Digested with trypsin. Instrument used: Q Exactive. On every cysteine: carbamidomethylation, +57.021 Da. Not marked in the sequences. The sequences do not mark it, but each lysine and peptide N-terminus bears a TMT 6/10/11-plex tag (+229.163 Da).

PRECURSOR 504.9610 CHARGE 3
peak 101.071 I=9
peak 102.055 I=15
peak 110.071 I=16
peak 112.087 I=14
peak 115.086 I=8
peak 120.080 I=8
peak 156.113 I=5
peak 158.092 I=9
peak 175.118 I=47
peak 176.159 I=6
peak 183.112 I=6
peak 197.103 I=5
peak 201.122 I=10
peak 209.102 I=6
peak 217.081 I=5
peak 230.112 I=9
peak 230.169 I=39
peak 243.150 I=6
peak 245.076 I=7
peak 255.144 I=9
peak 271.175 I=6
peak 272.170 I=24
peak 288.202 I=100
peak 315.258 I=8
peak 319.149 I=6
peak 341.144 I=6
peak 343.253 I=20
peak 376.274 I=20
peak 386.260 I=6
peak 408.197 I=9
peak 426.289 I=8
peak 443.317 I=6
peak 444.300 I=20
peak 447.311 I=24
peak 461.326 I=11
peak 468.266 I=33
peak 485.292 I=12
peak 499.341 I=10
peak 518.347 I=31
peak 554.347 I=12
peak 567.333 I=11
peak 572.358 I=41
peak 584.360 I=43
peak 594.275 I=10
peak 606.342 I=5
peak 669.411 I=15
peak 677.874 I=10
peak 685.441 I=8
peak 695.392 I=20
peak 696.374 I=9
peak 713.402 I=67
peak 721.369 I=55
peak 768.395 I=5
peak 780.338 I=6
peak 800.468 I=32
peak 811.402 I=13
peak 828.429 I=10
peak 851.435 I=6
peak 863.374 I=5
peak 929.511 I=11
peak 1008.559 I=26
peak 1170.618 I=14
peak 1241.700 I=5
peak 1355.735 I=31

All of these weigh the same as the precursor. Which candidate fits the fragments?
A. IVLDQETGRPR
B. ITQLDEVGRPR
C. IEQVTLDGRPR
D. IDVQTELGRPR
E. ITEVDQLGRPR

B, sequence ITQLDEVGRPR. The b and y ion matches total 7 for A, 15 for B, 9 for C, 7 for D and 8 for E.

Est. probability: 99%
Peak identities: y6 at 713.40 | y1 at 175.12 | y5 at 584.36 | b3 at 572.36 | cleaved tag at 230.17 | y4-NH3 at 468.27 | b5 at 800.47 | y2 at 272.17 | y6-H2O at 695.39 | b2 at 444.30 | b1 at 343.25 | imm(E) at 102.06 | y10 at 1170.62 | imm(R-NH3) at 112.09 | y7-NH3 at 811.40 | y4 at 485.29 | b3-H2O at 554.35 | y5-NH3 at 567.33 | b6 at 929.51 | y7 at 828.43 | y6-NH3 at 696.37 | imm(Q) at 101.07 | TQ internal at 230.11 | y2-NH3 at 255.14 | y1-NH3 at 158.09 | b4 at 685.44 | b2-H2O at 426.29 | a1 at 315.26 | DE internal at 245.08 | y4++ at 243.15 | b9 at 1241.70 | DE-CO internal at 217.08